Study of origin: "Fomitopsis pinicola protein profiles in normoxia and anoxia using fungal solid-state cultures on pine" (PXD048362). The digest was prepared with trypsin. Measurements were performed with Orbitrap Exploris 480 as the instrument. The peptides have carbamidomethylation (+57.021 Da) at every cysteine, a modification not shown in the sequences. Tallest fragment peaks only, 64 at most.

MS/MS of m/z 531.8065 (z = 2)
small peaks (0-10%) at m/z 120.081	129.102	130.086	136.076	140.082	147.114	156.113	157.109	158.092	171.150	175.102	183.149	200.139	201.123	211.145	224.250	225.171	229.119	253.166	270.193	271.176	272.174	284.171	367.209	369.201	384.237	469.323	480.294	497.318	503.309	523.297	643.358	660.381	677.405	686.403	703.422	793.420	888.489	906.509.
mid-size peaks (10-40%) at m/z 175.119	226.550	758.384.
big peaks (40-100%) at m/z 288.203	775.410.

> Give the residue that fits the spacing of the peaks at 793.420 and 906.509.
Here the gap is 113.089, a match for leucine or isoleucine (L/I) with its residue mass of 113.084.

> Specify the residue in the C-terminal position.
Arginine (R).

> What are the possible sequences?
RLNLYDIR (0.99)

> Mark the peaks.
y1 (175.12), y2 (288.20), y6 (793.42), y7 (906.51), b2 (270.19), b3 (384.24), b4 (497.32), b5 (660.38), b6 (775.41), b7 (888.49), y1-18 (157.11), y1-17 (158.09), y2-17 (271.18), b2-17 (253.17), b3-17 (367.21), b4-17 (480.29), b5-17 (643.36), b6-17 (758.38), a4 (469.32), precursor-17(2+) (523.30), int DI-28 (201.12), int DI (229.12), imm(Y) (136.08)

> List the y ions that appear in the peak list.
y1, y2, y6 and y7.

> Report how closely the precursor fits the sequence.
From the calculated m/z, 531.8064, an error of +0.3 ppm follows.

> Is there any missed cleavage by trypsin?
1 (after R1).